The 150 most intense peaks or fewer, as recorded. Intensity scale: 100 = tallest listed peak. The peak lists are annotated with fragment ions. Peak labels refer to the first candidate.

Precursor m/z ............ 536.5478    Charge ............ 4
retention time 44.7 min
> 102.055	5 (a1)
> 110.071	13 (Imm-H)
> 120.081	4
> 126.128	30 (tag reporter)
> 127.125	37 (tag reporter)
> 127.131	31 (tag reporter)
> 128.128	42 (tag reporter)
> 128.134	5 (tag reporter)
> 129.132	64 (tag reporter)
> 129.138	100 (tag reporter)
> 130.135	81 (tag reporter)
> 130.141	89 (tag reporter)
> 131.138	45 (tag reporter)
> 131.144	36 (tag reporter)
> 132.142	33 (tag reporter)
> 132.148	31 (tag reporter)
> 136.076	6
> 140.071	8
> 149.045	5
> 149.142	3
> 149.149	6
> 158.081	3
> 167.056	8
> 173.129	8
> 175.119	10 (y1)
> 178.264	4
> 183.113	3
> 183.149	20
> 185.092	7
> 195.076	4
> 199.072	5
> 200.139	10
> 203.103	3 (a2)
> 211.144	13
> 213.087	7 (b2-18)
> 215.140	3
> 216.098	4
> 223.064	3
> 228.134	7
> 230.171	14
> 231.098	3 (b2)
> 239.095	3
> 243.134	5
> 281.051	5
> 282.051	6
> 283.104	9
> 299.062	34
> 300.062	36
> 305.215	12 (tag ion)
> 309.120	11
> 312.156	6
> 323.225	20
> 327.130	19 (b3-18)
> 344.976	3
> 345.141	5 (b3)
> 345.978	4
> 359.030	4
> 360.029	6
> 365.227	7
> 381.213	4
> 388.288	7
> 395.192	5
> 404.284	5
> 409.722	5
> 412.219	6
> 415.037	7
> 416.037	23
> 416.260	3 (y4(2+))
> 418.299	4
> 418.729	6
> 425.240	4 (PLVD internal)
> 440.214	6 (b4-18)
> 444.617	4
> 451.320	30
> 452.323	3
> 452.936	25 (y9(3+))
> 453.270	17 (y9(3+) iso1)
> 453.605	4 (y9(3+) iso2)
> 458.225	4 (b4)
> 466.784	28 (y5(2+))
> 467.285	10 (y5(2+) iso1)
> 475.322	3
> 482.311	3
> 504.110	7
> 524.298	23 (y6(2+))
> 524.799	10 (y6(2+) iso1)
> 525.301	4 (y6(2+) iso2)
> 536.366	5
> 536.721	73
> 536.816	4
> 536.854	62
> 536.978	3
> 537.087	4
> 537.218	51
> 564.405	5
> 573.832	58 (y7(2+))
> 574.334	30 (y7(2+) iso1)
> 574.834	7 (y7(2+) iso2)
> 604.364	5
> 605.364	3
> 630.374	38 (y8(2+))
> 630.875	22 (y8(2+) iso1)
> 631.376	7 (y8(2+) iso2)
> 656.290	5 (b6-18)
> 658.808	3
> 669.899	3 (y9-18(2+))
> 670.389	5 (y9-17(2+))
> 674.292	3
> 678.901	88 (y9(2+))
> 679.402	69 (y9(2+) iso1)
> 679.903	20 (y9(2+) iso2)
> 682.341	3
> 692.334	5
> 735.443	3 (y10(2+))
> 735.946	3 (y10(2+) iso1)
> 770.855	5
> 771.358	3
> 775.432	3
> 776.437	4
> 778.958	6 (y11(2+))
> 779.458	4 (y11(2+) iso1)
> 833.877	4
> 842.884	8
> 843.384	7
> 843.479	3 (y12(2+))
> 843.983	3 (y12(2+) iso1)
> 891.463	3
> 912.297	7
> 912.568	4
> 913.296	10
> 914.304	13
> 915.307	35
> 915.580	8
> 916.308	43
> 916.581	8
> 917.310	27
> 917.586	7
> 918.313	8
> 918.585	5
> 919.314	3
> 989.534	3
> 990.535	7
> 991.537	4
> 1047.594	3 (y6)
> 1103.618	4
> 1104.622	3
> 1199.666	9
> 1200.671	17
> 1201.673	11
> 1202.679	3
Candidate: ETNLESLPLVDTHSK[TMTpro]R
Estimated confidence: 0.99
Alternatives: -
Mods: a TMTpro tag on K15 | Elemental formula: C86[13C]7H156N24[15N]2O31 | Matched intensity: 57% | Bond coverage: 12 of 15 | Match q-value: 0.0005 | Protein match: Vimentin (Vim, P20152) | Order taken from the database: E1-T2, H13-K15

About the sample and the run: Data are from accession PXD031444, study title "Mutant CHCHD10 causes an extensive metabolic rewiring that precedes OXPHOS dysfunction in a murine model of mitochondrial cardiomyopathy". Sample: Mus musculus. Experimental condition: material: heart. Peptides were produced with trypsin as the protease. Setup: Orbitrap Fusion Lumos, HCD.